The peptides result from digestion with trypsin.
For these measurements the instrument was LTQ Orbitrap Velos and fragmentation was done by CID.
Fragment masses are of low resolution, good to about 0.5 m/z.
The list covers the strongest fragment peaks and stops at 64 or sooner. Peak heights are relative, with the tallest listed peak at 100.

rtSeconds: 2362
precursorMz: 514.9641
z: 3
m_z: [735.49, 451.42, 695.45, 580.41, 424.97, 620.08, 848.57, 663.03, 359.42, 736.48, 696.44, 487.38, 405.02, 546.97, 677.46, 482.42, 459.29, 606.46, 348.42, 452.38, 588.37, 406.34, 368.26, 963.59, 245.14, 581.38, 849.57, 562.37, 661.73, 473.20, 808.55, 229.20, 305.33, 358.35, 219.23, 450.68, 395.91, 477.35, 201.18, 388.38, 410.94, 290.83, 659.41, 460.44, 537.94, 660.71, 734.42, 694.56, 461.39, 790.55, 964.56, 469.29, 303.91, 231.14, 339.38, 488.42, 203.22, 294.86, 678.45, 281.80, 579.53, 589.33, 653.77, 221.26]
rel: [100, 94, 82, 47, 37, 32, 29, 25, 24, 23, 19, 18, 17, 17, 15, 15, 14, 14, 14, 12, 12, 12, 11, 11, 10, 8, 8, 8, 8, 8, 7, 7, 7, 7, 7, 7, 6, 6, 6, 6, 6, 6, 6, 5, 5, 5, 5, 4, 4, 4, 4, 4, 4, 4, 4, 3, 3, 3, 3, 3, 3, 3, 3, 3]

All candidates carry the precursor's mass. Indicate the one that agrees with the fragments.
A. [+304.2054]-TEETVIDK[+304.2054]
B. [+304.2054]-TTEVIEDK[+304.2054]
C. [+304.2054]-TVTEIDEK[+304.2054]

[+304.2054]-TVTEIDEK[+304.2054], listed as C.

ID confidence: very high
Fragment assignments:
735.49 b4
451.42 y1
695.45 y3
580.41 y2
424.97 b5^2
848.57 b5
359.42 b4-18^2
736.48 b4 M+1
696.44 y3 M+1
487.38 b2-18
405.02 y4^2
546.97 b7^2
677.46 y3-18
482.42 b6^2
606.46 b3
348.42 y3^2
452.38 y1 M+1
588.37 b3-18
406.34 b1
368.26 b4^2
963.59 b6
581.38 y2 M+1
849.57 b5 M+1
562.37 y2-18
808.55 y4
477.35 a2
290.83 y2^2
790.55 y4-18
964.56 b6 M+1
469.29 y5^2
488.42 b2-18 M+1
589.33 b3-18 M+1